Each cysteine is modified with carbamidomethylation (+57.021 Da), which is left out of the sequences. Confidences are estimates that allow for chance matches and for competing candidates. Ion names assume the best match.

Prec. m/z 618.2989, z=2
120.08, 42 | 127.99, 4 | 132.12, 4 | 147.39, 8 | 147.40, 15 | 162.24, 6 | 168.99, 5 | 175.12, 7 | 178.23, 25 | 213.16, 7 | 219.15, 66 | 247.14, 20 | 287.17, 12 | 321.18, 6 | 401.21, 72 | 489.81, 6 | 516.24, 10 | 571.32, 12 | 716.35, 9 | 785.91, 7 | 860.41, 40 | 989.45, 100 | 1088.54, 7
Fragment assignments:
immonium F 120.08
y1+ 175.12
a2+ 219.15
b2+ 247.14
y3+ 401.21
y4+ 516.24
y6+ 716.35
y8+ 860.41
y9+ 989.45
Assignment: FVEGSSLDPER
Confidence in the match: firm
Not ruled out: none found
Molecular formula: C53H82N14O20
Calculated monoisotopic mass: 1234.5830 Da
Mass error: +0.2 ppm
Intensity explained: 75%
Neutral mass: 1234.583 Da

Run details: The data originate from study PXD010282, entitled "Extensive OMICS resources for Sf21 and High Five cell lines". Species in the dataset: Spodoptera frugiperda and Trichoplusia ni. Sample details: strain: High Five; material: cells; extract: tryptic peptides, high pH reversed-phase prefractionated; method: MaxQuant Andromeda peak list, HCD FTMS. The sample was digested using trypsin. These are deconvoluted peaks, so an ion of higher charge, the precursor included, can appear at its 1+ m/z.